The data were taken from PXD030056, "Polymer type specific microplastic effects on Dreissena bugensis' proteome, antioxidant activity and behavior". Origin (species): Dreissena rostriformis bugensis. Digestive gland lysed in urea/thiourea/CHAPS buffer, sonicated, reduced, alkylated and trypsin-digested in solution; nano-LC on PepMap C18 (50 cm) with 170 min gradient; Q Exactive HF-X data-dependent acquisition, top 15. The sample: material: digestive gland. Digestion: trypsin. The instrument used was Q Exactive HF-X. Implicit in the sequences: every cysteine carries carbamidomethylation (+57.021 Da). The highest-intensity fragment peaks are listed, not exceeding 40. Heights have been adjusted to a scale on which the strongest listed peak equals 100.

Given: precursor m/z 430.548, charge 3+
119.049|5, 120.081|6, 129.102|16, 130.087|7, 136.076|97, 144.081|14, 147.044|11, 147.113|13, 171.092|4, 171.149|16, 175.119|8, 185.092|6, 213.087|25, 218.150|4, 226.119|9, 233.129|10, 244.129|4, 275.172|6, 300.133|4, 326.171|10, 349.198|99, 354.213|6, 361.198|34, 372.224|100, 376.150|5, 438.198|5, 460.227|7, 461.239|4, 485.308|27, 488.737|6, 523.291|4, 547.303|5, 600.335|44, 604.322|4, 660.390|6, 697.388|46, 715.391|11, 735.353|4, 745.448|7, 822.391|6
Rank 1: VVDGPSMKDWR
Probability: 0.90
Formula: C56H88N16O17S
Theoretical neutral mass: 1288.6234 Da
Explained intensity: 12%
Precursor neutral mass: 1288.622 Da
Residues whose order the peaks leave open: V1-D3, K8-D9
What each peak is: y1 = 175.119, y2 = 361.198, y4 = 604.322, y5 = 735.353, y6 = 822.391, y7++ = 460.227, y8++ = 488.737, a2 = 171.149